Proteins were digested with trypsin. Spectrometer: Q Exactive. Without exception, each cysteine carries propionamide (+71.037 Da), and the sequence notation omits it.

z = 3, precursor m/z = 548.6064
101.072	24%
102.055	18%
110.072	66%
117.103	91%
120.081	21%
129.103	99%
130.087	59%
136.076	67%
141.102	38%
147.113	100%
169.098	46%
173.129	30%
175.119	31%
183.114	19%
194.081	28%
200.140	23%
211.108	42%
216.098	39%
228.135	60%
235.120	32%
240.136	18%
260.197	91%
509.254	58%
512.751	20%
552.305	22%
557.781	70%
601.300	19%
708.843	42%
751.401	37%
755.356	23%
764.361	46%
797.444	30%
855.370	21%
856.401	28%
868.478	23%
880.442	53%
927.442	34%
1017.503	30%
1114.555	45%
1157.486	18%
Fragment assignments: 101.07 = imm(Q), 102.06 = imm(E), 110.07 = imm(H), 129.10 = y1-H2O, 130.09 = y1-NH3, 136.08 = imm(Y), 147.11 = y1, 200.14 = a2, 211.11 = b2-NH3, 216.10 = int TN, 228.14 = b2, 235.12 = int PH, 260.20 = y2, 509.25 = y8 2+, 552.31 = y4, 557.78 = y9 2+, 601.30 = y10 2+, 708.84 = y12 2+, 751.40 = y6, 880.44 = y7, 1017.50 = y8, 1114.56 = y9
Match: VQTNSPHEAQYEIK (confidence 50%); VQTNSPHEAQYELK (confidence 50%)